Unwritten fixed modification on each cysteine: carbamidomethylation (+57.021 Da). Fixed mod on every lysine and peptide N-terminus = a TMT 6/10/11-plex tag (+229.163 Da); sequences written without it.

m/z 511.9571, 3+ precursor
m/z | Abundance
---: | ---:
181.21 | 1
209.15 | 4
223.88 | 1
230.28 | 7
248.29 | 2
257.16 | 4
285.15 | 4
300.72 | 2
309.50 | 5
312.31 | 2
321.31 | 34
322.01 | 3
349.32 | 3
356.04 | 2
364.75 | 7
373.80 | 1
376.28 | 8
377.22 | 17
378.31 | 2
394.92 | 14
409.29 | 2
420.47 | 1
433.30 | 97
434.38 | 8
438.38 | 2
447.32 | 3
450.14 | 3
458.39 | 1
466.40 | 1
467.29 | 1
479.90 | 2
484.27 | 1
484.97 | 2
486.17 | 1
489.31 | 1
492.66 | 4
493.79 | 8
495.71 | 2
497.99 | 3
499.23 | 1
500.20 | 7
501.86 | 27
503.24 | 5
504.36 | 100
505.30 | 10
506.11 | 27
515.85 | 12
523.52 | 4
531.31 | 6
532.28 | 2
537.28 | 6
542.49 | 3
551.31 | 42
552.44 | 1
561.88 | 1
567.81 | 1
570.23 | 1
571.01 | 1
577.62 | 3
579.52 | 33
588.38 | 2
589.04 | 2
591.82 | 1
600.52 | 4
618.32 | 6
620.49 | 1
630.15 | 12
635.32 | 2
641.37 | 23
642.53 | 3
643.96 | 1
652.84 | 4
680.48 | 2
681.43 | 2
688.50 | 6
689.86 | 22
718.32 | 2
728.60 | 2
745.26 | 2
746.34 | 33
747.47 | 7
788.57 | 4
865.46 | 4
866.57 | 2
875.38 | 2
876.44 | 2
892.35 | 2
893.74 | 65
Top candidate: FPGSQFHAGK (firm, 99%)
Formula: C66[13C]8H110N16[15N]2O17 | Matched intensity: 64% | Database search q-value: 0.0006 | Residues whose order the peaks leave open: P2-G3
Assigned peaks: 376.28 is y1; 433.30 is y2; 504.36 is y3; 641.37 is y4; 321.31 is y4++; 788.57 is y5; 394.92 is y5++; 579.52 is y9++; 377.22 is b1; 531.31 is b3; 618.32 is b4; 746.34 is b5; 447.32 is b6++; 515.85 is b7++; 551.31 is b8++; 349.32 is a1; 503.24 is a3; 506.11 is p-H2O+++; 378.31 is b1 isotope; 434.38 is y2 isotope; 505.30 is y3 isotope; 532.28 is b3 isotope; 642.53 is y4 isotope; 747.47 is b5 isotope

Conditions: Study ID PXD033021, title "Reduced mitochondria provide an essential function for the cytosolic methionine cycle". The sample was obtained from Paratrimastix pyriformis. Recorded for this sample: material: cells; tmt channels: differential centrifugation subcellular fractions (LOPIT). The protein sample was treated with trypsin for digestion. Mass spectrometer: Orbitrap Fusion. Fragmentation method: CID. Fragment m/z values are accurate only to about 0.5.